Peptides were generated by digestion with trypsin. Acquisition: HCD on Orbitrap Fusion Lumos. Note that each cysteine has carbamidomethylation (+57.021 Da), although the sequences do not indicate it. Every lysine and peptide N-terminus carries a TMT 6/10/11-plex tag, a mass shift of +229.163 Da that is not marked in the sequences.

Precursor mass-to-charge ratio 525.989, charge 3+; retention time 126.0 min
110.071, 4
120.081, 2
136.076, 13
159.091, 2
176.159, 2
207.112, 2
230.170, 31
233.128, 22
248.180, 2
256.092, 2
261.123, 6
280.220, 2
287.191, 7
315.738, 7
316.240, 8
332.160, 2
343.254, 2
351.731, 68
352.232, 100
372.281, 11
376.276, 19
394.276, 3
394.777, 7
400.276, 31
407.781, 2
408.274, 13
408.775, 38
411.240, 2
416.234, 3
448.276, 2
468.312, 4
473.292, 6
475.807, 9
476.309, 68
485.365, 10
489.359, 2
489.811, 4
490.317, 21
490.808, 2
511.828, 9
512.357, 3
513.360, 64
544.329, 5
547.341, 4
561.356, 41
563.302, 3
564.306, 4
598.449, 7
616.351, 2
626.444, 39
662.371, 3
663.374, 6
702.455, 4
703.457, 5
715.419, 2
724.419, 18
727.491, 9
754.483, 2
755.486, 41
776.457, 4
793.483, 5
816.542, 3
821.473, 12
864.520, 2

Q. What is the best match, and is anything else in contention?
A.
* GLLLEPYANK (prob. 0.99)

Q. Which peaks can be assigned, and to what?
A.
ion	m/z
y1	376.276
y2	490.317
y3	561.356
y4	724.419
y5	821.473
y5^2+	411.240
b1	287.191
b2	400.276
b3	513.360
b4	626.444
b5	755.486
y2-NH3	473.292
y3-NH3	544.329
a2	372.281
a3	485.365
a4	598.449
a5	727.491
int PY-CO	233.128
int PY	261.123
int PYA	332.160
immonium Y	136.076
whole tag	230.170

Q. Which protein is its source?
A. ATP binding cassette subfamily A member 3 (ABCA3, A0A287AN35), residues 1584 to 1593.

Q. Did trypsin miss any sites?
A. No missed cleavages.